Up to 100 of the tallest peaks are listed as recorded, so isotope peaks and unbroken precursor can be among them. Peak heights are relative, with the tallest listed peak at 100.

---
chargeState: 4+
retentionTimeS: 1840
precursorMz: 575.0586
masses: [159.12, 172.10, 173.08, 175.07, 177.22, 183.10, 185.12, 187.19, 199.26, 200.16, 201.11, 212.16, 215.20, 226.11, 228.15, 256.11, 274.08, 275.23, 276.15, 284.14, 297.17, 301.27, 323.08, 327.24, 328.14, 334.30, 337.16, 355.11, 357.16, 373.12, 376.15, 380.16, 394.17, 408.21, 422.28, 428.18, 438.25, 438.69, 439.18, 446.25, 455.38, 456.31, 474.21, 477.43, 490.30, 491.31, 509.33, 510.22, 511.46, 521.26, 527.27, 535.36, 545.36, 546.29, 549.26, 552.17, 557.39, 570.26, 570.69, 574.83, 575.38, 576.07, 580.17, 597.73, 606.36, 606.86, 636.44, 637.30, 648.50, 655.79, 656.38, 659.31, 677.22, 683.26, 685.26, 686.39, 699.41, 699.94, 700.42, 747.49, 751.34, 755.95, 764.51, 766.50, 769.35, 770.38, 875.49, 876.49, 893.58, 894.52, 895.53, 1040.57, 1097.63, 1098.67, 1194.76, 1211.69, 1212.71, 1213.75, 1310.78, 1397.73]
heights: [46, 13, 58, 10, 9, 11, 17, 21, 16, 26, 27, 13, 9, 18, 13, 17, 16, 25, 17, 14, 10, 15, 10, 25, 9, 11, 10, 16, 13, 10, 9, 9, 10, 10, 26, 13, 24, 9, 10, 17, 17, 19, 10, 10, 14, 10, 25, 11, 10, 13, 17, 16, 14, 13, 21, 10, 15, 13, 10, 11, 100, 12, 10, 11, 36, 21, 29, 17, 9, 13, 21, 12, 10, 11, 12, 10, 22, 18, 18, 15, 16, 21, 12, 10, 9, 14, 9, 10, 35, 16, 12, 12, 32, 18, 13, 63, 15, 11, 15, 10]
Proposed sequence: VTTATAQNLSVNGFEQTLFKK
Assignment confidence: confident, 99%
Close rivals: none close
Mods: none; Precursor error: -0.4 ppm; Share of listed intensity explained: 39%; Backbone bonds with an ion: 15 of 20; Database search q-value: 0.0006; Measured neutral mass: 2296.205 Da
Annotated peaks:
  173.08 a2
  183.10 b2-H2O
  201.11 b2
  275.23 y2
  284.14 b3-H2O
  422.28 y3
  446.25 a5
  456.31 b5-H2O
  474.21 b5
  527.27 b6-H2O
  535.36 y4
  545.36 b6
  549.26 y9++
  570.69 parent-H2O++++
  606.36 y10++
  636.44 y5
  655.79 y11++
  699.41 y12++
  755.95 y13++
  764.51 y6
  770.38 b8-NH3
  875.49 y7-H2O
  876.49 y7-NH3
  893.58 y7
  894.52 y7 isotope
  1040.57 y8
  1097.63 y9
  1098.67 y9 isotope
  1211.69 y10
  1212.71 y10 isotope
  1310.78 y11
  1397.73 y12

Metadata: Sample origin: Chlamydomonas reinhardtii. Sample details: material: cells; genotype: expressing Venus-3xFLAG-tagged chloroplast protein; treatment: anti-FLAG affinity purification; medium: TP medium, air bubbling, 150 umol photons m-2 s-1 light; extract: FLAG pull-down eluate, in-gel tryptic digest. Proteolysis was carried out with trypsin. Spectrometer: Orbitrap Fusion Lumos. Fragments were measured at unit resolution, so match them within 0.5 m/z.